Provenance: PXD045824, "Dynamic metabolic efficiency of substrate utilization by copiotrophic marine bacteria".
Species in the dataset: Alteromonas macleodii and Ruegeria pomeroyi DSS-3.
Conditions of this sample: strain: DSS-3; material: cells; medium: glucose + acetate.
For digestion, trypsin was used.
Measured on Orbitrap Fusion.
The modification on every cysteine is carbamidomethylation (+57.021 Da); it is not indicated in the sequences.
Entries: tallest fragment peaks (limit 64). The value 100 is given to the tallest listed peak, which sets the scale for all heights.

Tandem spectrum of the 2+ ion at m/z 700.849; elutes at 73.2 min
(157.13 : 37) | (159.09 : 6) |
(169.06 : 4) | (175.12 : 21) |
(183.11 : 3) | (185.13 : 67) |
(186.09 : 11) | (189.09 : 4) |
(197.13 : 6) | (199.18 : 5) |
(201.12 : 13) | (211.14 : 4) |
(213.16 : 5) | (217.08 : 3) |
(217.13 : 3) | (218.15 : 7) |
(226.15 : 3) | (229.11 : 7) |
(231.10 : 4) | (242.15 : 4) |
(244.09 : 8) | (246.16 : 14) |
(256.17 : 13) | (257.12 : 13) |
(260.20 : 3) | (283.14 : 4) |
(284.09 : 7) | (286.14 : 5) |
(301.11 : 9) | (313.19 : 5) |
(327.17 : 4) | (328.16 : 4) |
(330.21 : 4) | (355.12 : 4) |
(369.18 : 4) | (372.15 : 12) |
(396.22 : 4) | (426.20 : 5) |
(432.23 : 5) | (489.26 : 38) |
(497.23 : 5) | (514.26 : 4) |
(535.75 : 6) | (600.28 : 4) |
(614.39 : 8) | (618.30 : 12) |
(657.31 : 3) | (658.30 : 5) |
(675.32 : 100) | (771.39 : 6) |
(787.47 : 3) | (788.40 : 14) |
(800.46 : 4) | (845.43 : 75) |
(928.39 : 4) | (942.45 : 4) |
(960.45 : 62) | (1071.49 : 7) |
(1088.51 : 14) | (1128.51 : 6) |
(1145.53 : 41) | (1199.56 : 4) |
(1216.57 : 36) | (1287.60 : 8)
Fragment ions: 175.12: y1, 246.16: y2, 432.23: y3, 489.26: y4, 618.30: y5, 675.32: y6, 788.40: y7, 845.43: y8, 960.45: y9, 1088.51: y10, 1145.53: y11, 1216.57: y12, 1287.60: y13, 185.13: b2, 256.17: b3, 313.19: b4, 600.28: y5-H2O, 657.31: y6-H2O, 658.30: y6-NH3, 942.45: y9-H2O, 1071.49: y10-NH3, 535.75: y10-H2O²⁺, 1128.51: y11-NH3, 157.13: a2, 186.09: internal GQ, 244.09: internal QD, 257.12: internal AGQ, 286.14: internal DGI, 301.11: internal GQD, 328.16: internal AAGQ, 372.15: internal AGQD, 159.09: imm. W
Best hit: LAAGQDGIGEGWAR, probability 0.99
Modifications: none | Chemical formula: C60H93N19O20 | Protein match: Transcriptional regulator, ArsR family (SPO1284, Q5LTX6) | Observed mass: 1399.683 Da | Residues the ladder does not order: none